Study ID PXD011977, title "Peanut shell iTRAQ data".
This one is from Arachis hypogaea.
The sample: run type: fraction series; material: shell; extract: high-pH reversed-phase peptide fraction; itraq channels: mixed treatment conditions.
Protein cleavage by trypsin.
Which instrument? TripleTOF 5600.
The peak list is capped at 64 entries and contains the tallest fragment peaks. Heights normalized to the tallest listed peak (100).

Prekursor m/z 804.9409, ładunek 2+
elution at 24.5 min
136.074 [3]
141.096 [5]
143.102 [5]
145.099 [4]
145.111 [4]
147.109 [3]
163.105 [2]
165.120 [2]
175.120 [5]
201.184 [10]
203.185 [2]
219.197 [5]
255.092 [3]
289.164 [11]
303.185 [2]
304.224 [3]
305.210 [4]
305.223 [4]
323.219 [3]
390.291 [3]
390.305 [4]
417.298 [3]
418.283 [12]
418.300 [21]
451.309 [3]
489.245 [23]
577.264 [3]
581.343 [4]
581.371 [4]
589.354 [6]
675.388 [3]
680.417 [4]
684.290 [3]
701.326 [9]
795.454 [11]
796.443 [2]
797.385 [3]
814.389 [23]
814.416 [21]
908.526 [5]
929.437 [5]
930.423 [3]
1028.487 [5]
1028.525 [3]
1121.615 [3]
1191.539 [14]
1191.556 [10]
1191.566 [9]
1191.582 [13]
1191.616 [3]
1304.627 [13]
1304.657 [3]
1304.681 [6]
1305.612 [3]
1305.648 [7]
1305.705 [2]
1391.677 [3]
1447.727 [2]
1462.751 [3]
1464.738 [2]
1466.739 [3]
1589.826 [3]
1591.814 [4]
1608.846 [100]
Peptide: (+304.21)-IYVDLPDAENR
Probability correct: 99%
PTMs: an iTRAQ 8-plex tag on the N-terminus; Molecular formula: C64[13C]7H113N18[15N]O23; Calculated mass: 1607.8462 Da; Bonds covered: 8 of 10; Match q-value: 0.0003; Observed mass: 1607.867 Da
Peak labels:
  136.074 imm(Y)
  175.120 y1
  289.164 y2
  390.305 a1
  418.300 b1
  489.245 y4
  581.371 b2
  680.417 b3
  684.290 y6-NH3
  701.326 y6
  795.454 b4
  797.385 y7-NH3
  814.416 y7
  908.526 b5
  929.437 y8
  1028.487 y9
  1191.566 y10